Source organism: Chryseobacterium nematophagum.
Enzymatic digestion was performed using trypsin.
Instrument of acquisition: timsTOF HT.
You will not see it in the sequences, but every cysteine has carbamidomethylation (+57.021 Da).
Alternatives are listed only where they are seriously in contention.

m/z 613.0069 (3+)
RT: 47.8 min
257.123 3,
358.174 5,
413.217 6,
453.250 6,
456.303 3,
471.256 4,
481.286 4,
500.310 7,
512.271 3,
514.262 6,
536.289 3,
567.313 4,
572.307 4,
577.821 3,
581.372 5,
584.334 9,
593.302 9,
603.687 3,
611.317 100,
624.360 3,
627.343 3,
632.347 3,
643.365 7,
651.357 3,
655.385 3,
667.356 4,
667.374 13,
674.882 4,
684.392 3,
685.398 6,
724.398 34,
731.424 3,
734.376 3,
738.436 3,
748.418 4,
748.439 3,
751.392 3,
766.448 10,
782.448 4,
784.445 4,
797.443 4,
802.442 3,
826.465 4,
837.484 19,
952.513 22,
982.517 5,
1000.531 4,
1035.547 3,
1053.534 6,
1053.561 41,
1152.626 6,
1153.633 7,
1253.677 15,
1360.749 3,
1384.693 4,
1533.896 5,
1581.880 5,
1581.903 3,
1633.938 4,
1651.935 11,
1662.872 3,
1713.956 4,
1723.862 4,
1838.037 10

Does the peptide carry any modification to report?
No reportable modification.

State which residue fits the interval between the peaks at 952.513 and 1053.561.
The spacing comes out at 101.048. That corresponds to threonine (T), residue mass 101.048.

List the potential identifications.
1. NAATILTVTDIIPTHEK, confident

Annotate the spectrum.
b3: 257.123
b4: 358.174
y3: 413.217
b5-H2O: 453.250
b5: 471.256
y4: 514.262
b6-NH3: 567.313
b6: 584.334
y5-H2O: 593.302
y5: 611.317
y11^2+: 627.343
b7-H2O: 667.374
y12-H2O^2+: 674.882
b7: 685.398
y6: 724.398
y13-H2O^2+: 731.424
b8-H2O: 766.448
y14-NH3^2+: 782.448
b8: 784.445
y15^2+: 826.465
y7: 837.484
y8: 952.513
b10-H2O: 982.517
b10: 1000.531
y9-H2O: 1035.547
y9: 1053.561
y10: 1152.626
y10 isotope: 1153.633
y11: 1253.677
y15-H2O: 1633.938
y15: 1651.935

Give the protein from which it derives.
Uridine phosphorylase (deoD, A0A3M7TEY6), residues 195 to 211.

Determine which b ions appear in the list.
b3, b4, b5, b6, b7, b8 and b10.

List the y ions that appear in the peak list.
y3, y4, y5, y6, y7, y8, y9, y10, y11 and y15.